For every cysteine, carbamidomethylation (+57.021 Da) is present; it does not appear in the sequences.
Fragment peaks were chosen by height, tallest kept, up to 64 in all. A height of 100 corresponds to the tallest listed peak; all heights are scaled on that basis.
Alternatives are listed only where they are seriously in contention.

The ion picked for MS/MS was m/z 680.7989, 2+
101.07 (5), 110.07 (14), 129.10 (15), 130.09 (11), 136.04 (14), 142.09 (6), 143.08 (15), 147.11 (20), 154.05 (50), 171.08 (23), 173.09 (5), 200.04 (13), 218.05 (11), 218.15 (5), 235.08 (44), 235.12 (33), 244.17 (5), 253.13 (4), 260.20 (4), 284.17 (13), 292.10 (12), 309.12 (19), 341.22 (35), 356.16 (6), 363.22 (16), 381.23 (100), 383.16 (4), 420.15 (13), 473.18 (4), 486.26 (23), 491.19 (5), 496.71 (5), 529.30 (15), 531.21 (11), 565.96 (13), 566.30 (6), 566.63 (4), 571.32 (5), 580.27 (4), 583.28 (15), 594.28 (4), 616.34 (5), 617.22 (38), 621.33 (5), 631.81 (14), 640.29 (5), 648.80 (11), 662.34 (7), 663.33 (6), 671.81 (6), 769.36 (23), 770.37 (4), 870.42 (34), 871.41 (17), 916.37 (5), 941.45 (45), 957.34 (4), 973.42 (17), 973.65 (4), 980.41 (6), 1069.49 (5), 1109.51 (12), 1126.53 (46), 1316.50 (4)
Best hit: SM[+15.9949]GQATWSDPHK
Conf.: firm, 99%
Elemental formula: C57H85N17O20S; Monoisotopic mass: 1359.5877 Da; Bonds covered: 9 of 11; Source protein: L-xylulose reductase (DCXR, Q7Z4W1); Location: 185-196; Protein's organism: Homo sapiens
Marked peaks: 147.11: y1, 284.17: y2, 381.23: y3, 583.28: y5, 769.36: y6, 870.42: y7, 941.45: y8, 1126.53: y10, 235.08: b2, 292.10: b3, 420.15: b4, 491.19: b5, 129.10: y1-H2O, 130.09: y1-NH3, 363.22: y3-H2O, 1109.51: y10-NH3, 171.08: b2-CH4SO, 356.16: b4-CH4SO, 473.18: b5-H2O, 648.80: parent-CH4SO 2+, 173.09: internal-AT, 235.12: internal-PH, 101.07: Imm-Q, 110.07: Imm-H

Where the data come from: Organism of origin: Homo sapiens. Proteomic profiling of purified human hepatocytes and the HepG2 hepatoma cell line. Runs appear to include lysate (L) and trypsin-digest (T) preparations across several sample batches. The sample: method: Q Exactive, LC-MS/MS. Fragmentation type: HCD.